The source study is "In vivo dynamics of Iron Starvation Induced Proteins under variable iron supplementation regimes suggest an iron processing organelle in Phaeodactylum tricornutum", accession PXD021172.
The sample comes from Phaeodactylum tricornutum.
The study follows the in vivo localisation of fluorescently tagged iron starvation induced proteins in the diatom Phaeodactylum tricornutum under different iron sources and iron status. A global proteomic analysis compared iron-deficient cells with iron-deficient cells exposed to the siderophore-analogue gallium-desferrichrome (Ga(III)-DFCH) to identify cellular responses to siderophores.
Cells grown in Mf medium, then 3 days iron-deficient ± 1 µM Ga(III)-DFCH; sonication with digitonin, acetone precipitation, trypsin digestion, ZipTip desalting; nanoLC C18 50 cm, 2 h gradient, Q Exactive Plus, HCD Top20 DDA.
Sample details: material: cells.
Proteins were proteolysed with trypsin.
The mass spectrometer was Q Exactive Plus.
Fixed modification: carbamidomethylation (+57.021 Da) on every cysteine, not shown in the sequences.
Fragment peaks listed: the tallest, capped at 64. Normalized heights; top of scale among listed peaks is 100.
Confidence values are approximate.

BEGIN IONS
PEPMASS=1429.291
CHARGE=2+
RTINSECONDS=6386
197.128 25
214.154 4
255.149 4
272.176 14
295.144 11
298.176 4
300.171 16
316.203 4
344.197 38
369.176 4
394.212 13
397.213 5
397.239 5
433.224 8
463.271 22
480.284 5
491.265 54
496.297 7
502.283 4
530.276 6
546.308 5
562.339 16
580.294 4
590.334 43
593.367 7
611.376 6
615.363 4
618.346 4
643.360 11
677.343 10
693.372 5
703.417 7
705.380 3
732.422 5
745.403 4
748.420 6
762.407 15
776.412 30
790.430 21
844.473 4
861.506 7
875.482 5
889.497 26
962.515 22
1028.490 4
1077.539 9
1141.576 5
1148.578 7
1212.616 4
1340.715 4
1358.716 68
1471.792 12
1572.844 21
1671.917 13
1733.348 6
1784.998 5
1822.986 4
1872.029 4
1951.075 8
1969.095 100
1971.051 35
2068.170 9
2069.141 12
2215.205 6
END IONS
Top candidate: WLPVFFVPSLVTLPLADSLGSSAELAK - 99%
Mods: none; Molecular formula: C137H213N29O37; Monoisotopic mass: 2856.5677 Da; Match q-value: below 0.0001; Measured neutral mass: 2856.567 Da; Order not shown by the fragments: W1-L2, P3-V4, P14-L15, S22-K27
What each peak is: {"1969.095": "y(20)", "1358.716": "y(14)", "491.265": "internal PVFF", "590.334": "internal PVFFV", "344.197": "internal PVF", "889.497": "b(7)", "197.128": "internal PV", "962.515": "y(10)", "1572.844": "y(16)", "790.430": "b(6)", "300.171": "b(2)", "762.407": "y(8)", "272.176": "a(2)", "1671.917": "y(17)", "394.212": "internal VFF", "1471.792": "y(15)", "295.144": "internal FF", "643.360": "b(5)", "2068.170": "y(21)", "1077.539": "y(11)", "1951.075": "y(20)-H2O", "861.506": "a(7)", "496.297": "b(4)", "1148.578": "y(12)", "611.376": "internal PSLVTL", "2215.205": "y(22)", "875.482": "y(9)", "1784.998": "y(18)", "1340.715": "y(14)-H2O", "298.176": "internal PSL", "1872.029": "y(19)", "615.363": "a(5)", "618.346": "y(6)", "705.380": "y(7)"}